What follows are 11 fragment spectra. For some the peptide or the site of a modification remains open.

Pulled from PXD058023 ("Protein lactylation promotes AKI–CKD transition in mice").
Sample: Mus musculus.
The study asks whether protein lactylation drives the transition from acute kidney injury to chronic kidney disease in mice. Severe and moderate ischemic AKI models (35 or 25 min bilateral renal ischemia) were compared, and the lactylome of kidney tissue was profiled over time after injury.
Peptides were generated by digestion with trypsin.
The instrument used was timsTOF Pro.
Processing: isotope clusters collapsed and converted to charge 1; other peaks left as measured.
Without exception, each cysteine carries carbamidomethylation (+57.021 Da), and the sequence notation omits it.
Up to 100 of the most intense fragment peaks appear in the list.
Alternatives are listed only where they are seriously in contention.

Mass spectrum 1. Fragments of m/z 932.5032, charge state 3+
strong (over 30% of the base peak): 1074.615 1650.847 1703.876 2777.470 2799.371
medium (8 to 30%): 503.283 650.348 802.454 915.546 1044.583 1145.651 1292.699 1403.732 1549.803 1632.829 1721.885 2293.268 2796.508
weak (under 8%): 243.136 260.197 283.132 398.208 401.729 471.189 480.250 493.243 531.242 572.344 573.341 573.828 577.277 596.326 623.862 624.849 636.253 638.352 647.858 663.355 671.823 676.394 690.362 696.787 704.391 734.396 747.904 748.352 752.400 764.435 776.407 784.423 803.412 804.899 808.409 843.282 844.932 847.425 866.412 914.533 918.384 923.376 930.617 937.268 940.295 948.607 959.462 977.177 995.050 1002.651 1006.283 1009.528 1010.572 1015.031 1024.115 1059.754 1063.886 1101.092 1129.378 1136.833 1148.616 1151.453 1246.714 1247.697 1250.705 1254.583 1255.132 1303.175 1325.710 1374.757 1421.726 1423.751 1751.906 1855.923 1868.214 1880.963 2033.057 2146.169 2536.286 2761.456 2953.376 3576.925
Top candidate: HNQLPLVIEFTEQTAPK[hydroxyisobutyryl]IFGGEIK
Confidence: 90%
Calculated monoisotopic mass: 2794.4905 Da | Observed mass: 2794.488 Da
Annotated peaks:
m/z 243.136: y5-H2O 2+
m/z 260.197: y2
m/z 401.729: b7 2+
m/z 493.243: b4
m/z 503.283: y5
m/z 572.344: internal-PK[hydroxyisobutyryl]IF
m/z 573.341: y10 2+
m/z 596.326: b10 2+
m/z 623.862: y11 2+
m/z 638.352: b11-NH3 2+
m/z 650.348: y6
m/z 752.400: y13 2+
m/z 802.454: b7
m/z 915.546: b8
m/z 1044.583: b9
m/z 1074.615: y9
m/z 1145.651: y10
m/z 1246.714: y11
m/z 1292.699: b11
m/z 1374.757: y12
m/z 1403.732: b12-H2O
m/z 1421.726: b12
m/z 1549.803: b13
m/z 1632.829: b14-H2O
m/z 1650.847: b14
m/z 1703.876: b15-H2O
m/z 1721.885: b15
m/z 1751.906: y15
m/z 1880.963: y16
m/z 2033.057: b17
m/z 2146.169: b18
m/z 2293.268: b19
m/z 2536.286: b22

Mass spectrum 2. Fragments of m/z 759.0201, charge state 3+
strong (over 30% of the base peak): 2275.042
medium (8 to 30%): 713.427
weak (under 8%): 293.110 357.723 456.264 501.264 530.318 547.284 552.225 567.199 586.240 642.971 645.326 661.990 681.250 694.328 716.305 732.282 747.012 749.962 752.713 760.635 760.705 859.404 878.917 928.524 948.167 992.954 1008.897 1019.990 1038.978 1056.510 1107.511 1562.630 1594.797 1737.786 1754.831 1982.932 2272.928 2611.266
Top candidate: YEDICPSTHNMDVPNIK[hydroxyisobutyryl]R
Confidence: 40%
Observed mass: 2274.038 Da
Annotated peaks:
m/z 293.110: b2
m/z 552.225: b9 2+
m/z 681.250: b5
m/z 713.427: y5
m/z 732.282: b12 2+
m/z 1056.510: y17 2+
m/z 1562.630: b13
m/z 1594.797: y13
m/z 1737.786: y14-NH3
m/z 1754.831: y14
m/z 1982.932: y16
m/z 2275.042: p

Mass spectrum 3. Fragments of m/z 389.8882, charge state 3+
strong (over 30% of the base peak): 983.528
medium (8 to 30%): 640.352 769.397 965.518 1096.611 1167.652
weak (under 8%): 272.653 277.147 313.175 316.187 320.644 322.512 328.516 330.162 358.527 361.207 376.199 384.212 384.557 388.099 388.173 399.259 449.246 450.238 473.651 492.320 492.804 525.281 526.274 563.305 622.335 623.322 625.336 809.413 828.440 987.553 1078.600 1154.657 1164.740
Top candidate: ALK[hydroxyisobutyryl]EPPRDR
Confidence: 80%
Observed mass: 1166.643 Da
Annotated peaks:
m/z 328.516: y7 3+
m/z 376.199: y6-H2O 2+
m/z 384.212: p-NH3 3+
m/z 399.259: b3
m/z 526.274: y4-NH3
m/z 623.322: y5-NH3
m/z 640.352: y5
m/z 769.397: y6
m/z 965.518: y7-H2O
m/z 983.528: y7
m/z 1078.600: y8-H2O
m/z 1096.611: y8
m/z 1167.652: p

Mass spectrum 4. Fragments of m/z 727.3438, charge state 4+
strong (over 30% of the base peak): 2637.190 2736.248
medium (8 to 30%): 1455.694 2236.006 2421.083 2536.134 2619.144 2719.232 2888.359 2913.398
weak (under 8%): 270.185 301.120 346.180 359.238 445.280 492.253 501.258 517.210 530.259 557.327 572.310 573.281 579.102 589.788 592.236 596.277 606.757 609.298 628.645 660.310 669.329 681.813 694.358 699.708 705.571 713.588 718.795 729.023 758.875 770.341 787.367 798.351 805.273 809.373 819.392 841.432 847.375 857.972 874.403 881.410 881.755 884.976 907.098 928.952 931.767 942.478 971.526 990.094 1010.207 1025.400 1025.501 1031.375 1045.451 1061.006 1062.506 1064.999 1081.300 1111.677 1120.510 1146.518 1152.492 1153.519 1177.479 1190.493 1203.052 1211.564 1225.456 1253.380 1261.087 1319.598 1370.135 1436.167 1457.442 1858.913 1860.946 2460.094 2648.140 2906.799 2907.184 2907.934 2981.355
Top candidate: GIVTNWDDM[Oxidation]EK[hydroxyisobutyryl]IWHHTFYNELR
Confidence: 90%
Calculated monoisotopic mass: 2905.3494 Da | Observed mass: 2905.346 Da | Cleavage: one end was not made by the enzyme
Annotated peaks:
m/z 270.185: b3
m/z 517.210: internal-TNWD
m/z 669.329: y14 3+
m/z 694.358: y5
m/z 841.432: y6
m/z 942.478: y7
m/z 1061.006: y15 2+
m/z 1062.506: y8-NH3
m/z 1177.479: b10
m/z 1203.052: y17-NH3 2+
m/z 1211.564: y17 2+
m/z 1858.913: y13
m/z 2236.006: y16
m/z 2536.134: y18
m/z 2619.144: b20
m/z 2637.190: y19
m/z 2719.232: y20-NH3
m/z 2736.248: y20

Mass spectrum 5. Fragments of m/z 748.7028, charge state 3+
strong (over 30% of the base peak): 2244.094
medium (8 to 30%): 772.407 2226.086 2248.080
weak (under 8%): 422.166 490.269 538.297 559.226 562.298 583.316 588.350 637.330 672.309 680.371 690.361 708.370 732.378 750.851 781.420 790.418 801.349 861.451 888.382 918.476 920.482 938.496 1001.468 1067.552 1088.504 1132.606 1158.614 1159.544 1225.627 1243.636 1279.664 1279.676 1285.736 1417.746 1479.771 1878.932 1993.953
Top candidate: HLDSLK[hydroxyisobutyryl]GTFASLSELHCDK
Confidence: 90%
Calculated monoisotopic mass: 2243.0892 Da | Observed mass: 2243.087 Da | Cleavage: one end was not made by the enzyme
Annotated peaks:
m/z 422.166: y3
m/z 559.226: y4
m/z 672.309: y5
m/z 801.349: y6
m/z 888.382: y7
m/z 920.482: b8-H2O
m/z 938.496: b8
m/z 1001.468: y8
m/z 1067.552: b9-H2O
m/z 1088.504: y9
m/z 1159.544: y10
m/z 1225.627: b11-H2O
m/z 1243.636: b11
m/z 1878.932: y16
m/z 1993.953: y17
m/z 2244.094: p

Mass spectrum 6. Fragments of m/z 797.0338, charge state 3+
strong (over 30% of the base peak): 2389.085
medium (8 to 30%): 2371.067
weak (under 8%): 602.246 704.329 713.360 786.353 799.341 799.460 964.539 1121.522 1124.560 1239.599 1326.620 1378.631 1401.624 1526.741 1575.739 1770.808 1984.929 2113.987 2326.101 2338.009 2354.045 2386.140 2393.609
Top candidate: QM[Oxidation]EK[hydroxyisobutyryl]DETVSDCSPHIANIGR
Confidence: 40%
Observed mass: 2388.080 Da
Annotated peaks:
m/z 602.246: b4-NH3
m/z 713.360: y13 2+
m/z 964.539: y9
m/z 1124.560: y10
m/z 1239.599: y11
m/z 1326.620: y12
m/z 1526.741: y14
m/z 1770.808: y16
m/z 1984.929: y17
m/z 2113.987: y18
m/z 2389.085: p

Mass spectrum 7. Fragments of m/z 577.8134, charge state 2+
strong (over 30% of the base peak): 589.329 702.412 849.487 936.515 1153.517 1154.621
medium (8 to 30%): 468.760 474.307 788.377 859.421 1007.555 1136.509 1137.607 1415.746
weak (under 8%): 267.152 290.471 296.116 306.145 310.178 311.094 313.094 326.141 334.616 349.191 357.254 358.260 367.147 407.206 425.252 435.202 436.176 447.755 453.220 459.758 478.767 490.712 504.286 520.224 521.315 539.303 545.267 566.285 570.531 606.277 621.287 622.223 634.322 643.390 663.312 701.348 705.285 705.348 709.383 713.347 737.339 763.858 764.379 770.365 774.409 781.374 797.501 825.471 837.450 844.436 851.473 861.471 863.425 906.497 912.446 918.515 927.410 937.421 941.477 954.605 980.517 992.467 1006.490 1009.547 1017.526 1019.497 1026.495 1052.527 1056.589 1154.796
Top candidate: FASFIDK[Lactyl]VR
Confidence: 70%
Observed mass: 1153.612 Da
Annotated peaks:
m/z 306.145: b3
m/z 425.252: y6 2+
m/z 435.202: b4-H2O
m/z 453.220: b4
m/z 459.758: y7-H2O 2+
m/z 468.760: y7 2+
m/z 474.307: y3
m/z 504.286: y8 2+
m/z 589.329: y4
m/z 663.312: b6-H2O
m/z 702.412: y5
m/z 849.487: y6
m/z 863.425: b7-H2O
m/z 918.515: y7-H2O
m/z 936.515: y7
m/z 980.517: b8
m/z 1007.555: y8
m/z 1154.621: p

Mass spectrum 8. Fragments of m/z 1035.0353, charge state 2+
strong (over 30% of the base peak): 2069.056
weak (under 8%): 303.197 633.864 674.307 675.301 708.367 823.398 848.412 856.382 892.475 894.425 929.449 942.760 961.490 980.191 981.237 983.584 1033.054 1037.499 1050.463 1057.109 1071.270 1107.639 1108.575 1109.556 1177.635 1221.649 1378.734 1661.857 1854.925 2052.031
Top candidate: TIAQDYGVLK[hydroxyisobutyryl]ADEGISFR
Confidence: 40%
Observed mass: 2068.056 Da
Annotated peaks:
m/z 674.307: b6-H2O
m/z 675.301: b6-NH3
m/z 708.367: y6
m/z 823.398: y7
m/z 848.412: b8
m/z 894.425: y8
m/z 961.490: b9
m/z 1108.575: y9
m/z 1221.649: y10
m/z 1854.925: y16
m/z 2069.056: p

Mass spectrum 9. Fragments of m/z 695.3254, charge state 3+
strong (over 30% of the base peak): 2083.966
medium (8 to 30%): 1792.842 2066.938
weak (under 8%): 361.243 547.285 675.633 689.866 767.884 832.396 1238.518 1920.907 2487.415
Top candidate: YQEEFEHFQQELDK[hydroxyisobutyryl]K
Confidence: 35%
Observed mass: 2082.954 Da
Annotated peaks:
m/z 361.243: y2
m/z 767.884: y11 2+
m/z 832.396: y12 2+
m/z 1238.518: b9
m/z 1792.842: y13
m/z 1920.907: y14
m/z 2083.966: p

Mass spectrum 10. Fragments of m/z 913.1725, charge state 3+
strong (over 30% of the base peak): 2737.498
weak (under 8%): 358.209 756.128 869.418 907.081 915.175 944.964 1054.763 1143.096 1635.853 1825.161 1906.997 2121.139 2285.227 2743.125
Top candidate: VLAAVYK[hydroxyisobutyryl]ALSDHHVYLEGTLLKPN
Confidence: 40%
Observed mass: 2736.496 Da
Annotated peaks:
m/z 358.209: y3
m/z 1635.853: y14
m/z 1906.997: y17
m/z 2121.139: y18
m/z 2737.498: p

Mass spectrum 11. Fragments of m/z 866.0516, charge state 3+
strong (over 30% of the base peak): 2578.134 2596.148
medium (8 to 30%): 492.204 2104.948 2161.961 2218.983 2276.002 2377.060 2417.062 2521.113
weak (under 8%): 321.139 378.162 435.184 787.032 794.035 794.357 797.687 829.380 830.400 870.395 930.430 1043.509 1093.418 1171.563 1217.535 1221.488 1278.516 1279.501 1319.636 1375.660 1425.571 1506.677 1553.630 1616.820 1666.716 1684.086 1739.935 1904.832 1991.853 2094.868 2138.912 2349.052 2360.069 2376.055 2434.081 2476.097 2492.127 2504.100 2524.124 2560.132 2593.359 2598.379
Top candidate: KEAESCDCLQGFQLTHSLGGGTGSG
Confidence: 99%
Calculated monoisotopic mass: 2595.1330 Da | Observed mass: 2595.133 Da | Cleavage: one end was not made by the enzyme
Annotated peaks:
m/z 321.139: y4
m/z 378.162: y5
m/z 435.184: y6
m/z 492.204: y7
m/z 829.380: y10
m/z 930.430: y11
m/z 1043.509: y12
m/z 1093.418: b9
m/z 1171.563: y13
m/z 1217.535: b23 2+
m/z 1221.488: b10
m/z 1278.516: b11
m/z 1375.660: y15
m/z 1425.571: b12
m/z 1553.630: b13
m/z 1616.820: y17
m/z 1666.716: b14
m/z 1904.832: b16
m/z 1991.853: b17
m/z 2104.948: b18
m/z 2138.912: y21
m/z 2161.961: b19
m/z 2218.983: b20
m/z 2276.002: b21
m/z 2349.052: a22
m/z 2360.069: b22-NH3
m/z 2377.060: b22
m/z 2417.062: b23-NH3
m/z 2434.081: b23
m/z 2504.100: b24-NH3
m/z 2521.113: b24
m/z 2596.148: p